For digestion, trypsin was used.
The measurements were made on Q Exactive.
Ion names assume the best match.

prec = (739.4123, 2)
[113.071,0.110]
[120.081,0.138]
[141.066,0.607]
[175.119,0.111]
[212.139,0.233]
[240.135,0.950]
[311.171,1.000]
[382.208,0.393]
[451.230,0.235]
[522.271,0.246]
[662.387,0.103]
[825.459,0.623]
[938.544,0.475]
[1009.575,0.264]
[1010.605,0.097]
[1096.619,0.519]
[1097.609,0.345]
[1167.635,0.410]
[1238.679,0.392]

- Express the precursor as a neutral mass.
  The neutral mass is 1476.810 Da, from (m/z − 1.00728) × 2.

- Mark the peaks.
  - y1, 175.119
- y5, 662.387
- y6, 825.459
- y7, 938.544
- y8, 1009.575
- y9, 1096.619
- y10, 1167.635
- y11, 1238.679
- b1, 141.066
- b2, 240.135
- b3, 311.171
- b4, 382.208
- b5-H2O, 451.230
- b6-H2O, 522.271
- a1, 113.071
- a2, 212.139
- imm(F), 120.081

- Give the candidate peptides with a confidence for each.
  #1 [+43.0058]-PVAASAIYFLNLR - 90%

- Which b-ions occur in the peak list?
  b1, b2, b3 and b4.

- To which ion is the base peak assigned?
  m/z 311.171, ion b3, the first 3 residues (PVA), charge 1+.

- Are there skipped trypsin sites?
  No missed cleavages.

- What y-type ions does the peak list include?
  y1, y5, y6, y7, y8, y9, y10 and y11.